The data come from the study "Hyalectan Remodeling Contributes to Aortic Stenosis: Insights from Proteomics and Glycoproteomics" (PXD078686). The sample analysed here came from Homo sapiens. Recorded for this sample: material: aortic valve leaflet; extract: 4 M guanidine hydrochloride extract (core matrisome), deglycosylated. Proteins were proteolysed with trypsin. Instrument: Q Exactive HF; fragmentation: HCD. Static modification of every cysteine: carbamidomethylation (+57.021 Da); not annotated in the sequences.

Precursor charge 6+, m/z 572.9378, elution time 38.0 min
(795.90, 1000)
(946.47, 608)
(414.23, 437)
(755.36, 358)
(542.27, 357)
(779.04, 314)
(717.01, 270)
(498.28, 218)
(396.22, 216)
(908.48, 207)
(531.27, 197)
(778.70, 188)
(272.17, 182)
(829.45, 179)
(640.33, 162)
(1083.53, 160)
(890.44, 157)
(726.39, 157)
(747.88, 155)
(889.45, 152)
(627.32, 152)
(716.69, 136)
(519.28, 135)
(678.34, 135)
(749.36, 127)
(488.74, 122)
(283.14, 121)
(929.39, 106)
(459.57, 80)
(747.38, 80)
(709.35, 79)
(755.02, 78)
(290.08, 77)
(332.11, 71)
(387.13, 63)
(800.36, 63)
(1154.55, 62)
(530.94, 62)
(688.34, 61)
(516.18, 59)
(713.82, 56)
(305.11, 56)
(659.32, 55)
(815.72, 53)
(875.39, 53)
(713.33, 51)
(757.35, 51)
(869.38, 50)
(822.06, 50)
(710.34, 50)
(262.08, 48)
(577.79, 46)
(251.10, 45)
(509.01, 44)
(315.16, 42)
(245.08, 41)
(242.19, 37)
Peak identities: 242.19 [internal-KL], 262.08 [internal-EC-CO], 290.08 [internal-EC], 387.13 [internal-PEC], 414.23 [internal-GDKL], 498.28 [y4], 516.18 [internal-PECE], 530.94 [y14 3+], 542.27 [y9 2+], 577.79 [y10 2+], 627.32 [y5], 659.32 [y17 3+], 678.34 [y18 3+], 709.35 [y6-NH3], 716.69 [y19 3+], 717.01 [y19 3+ isotope], 726.39 [y6], 747.38 [y13 2+], 755.02 [y20 3+], 778.70 [y21 3+], 779.04 [y21 3+ isotope], 795.90 [y14 2+], 889.45 [y7], 908.48 [y16 2+], 946.47 [y8], 1083.53 [y9], 1154.55 [y10]
Top hit: AVGDKLPECEADDGCPKPPEIAHGYVEHSVR
P(correct): 99%
Alternative assignments: n/a
Modifications: only the fixed ones | Calculated mass: 3431.5874 Da | Mass error: -1.3 ppm | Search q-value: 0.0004 | Protein: Haptoglobin (HP, P00738) | Protein positions: 78-108 | Species: Homo sapiens | Observed mass: 3431.583 Da | Stretches of unproven order: A1-E10, P16-K17, P19-I21, H28-R31